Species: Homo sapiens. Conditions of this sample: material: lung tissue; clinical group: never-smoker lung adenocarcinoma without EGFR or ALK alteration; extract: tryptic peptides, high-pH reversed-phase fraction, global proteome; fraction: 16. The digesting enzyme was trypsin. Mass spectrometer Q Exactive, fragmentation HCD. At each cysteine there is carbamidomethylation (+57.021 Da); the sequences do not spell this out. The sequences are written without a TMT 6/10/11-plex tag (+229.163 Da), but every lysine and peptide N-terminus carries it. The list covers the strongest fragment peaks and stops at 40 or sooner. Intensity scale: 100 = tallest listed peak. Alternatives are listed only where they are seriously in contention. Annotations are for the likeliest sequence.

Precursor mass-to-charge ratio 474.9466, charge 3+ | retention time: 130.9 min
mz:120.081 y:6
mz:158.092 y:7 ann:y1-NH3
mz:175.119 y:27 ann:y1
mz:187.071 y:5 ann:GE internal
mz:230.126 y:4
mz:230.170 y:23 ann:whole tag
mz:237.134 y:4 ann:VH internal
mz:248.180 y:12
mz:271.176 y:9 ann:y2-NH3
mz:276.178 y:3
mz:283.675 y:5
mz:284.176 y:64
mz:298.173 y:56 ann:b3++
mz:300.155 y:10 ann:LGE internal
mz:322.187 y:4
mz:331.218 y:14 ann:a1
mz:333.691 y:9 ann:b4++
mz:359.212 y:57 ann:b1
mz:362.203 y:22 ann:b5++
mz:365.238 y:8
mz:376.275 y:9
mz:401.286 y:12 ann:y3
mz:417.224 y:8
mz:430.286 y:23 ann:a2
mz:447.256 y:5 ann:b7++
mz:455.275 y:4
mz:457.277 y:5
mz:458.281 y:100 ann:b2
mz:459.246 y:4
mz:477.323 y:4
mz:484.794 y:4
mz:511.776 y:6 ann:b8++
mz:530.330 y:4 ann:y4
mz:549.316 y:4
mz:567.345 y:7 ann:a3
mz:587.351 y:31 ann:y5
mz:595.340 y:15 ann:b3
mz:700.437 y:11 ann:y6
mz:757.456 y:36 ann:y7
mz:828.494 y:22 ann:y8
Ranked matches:
1) EVHAGLGELLR | 99%
Molecular formula: C60[13C]4H108N17[15N]O18
Mass error: -1.0 ppm
Taxon: Homo sapiens
Neutral mass: 1421.818 Da
Residues whose order the peaks leave open: none